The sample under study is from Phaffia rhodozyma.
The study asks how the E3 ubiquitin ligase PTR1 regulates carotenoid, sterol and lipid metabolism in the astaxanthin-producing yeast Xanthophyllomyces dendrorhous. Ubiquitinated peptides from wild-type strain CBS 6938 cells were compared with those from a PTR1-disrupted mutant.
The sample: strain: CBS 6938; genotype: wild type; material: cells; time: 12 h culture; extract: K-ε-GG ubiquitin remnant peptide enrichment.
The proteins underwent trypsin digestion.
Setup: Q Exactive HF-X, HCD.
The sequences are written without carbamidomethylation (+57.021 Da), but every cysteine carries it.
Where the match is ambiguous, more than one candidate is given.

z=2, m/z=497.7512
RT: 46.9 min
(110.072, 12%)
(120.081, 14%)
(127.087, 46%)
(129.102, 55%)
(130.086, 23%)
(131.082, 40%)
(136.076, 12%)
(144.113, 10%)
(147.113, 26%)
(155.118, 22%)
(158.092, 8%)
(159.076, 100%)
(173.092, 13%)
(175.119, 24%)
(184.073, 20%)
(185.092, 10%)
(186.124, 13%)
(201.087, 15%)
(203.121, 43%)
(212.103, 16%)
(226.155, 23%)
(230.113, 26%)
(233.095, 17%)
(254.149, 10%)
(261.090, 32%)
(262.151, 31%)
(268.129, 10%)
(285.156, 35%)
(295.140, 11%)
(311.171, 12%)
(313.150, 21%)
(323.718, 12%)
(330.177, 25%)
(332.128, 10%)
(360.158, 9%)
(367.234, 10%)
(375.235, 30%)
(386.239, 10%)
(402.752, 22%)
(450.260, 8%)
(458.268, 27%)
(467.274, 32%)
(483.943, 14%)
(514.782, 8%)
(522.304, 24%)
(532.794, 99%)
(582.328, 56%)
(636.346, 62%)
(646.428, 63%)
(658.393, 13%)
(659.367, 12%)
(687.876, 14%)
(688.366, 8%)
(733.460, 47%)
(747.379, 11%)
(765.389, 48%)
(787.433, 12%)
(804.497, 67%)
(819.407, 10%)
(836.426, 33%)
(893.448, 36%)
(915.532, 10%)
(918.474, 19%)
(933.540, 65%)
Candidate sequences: {"TGAENFLSR": 0.99}
Modifications: none | Precursor error: -0.1 ppm | Matched intensity: 31% | Cleavages seen: 8 of 8 | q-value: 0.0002 | Order not fixed by the main ion series: none
Fragment assignments: {"immonium F": 120.08, "a2": 131.08, "y1-NH3": 158.09, "b2": 159.08, "y1": 175.12, "b3-H2O": 212.10, "b3": 230.11, "y2": 262.15, "y3": 375.24, "y4": 522.30, "y5": 636.35, "y6-H2O": 747.38, "y6": 765.39, "y7-NH3": 819.41, "y7": 836.43, "y8": 893.45}